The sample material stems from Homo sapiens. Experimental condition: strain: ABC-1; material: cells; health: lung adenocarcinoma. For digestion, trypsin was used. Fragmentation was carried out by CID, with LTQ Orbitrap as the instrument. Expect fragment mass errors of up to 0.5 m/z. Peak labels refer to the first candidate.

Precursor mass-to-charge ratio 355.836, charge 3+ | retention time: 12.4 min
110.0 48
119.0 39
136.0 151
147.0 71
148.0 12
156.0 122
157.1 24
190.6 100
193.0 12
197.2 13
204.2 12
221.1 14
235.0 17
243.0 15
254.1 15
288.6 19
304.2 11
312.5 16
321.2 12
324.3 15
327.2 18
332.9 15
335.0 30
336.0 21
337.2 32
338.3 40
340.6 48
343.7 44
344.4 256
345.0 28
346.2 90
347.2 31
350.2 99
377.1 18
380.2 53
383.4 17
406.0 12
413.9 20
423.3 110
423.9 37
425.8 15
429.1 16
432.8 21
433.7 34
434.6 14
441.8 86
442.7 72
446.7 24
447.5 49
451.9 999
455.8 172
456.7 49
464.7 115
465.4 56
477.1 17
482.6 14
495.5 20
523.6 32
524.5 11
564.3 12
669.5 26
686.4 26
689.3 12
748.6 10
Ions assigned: 156.0 y1, 380.2 y3, 190.6 y3 2+, 423.3 y7 2+, 451.9 y8 2+, 686.4 b6, 343.7 b6 2+, 455.8 b8 2+, 350.2 precursor-H2O 3+, 110.0 H immonium, 136.0 Y immonium
Hits: {"YGRPPDSHH": "confident, 99%"}
Formula: C46H64N16O14
Matched intensity: 53%
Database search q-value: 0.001
Source protein: Serine/arginine-rich splicing factor 2 (SRSF2, Q01130)
Protein positions: 92-100
Protein's organism: Homo sapiens
Termini: one end was not made by the enzyme
Order not fixed by the main ion series: R3-D6, S7-H8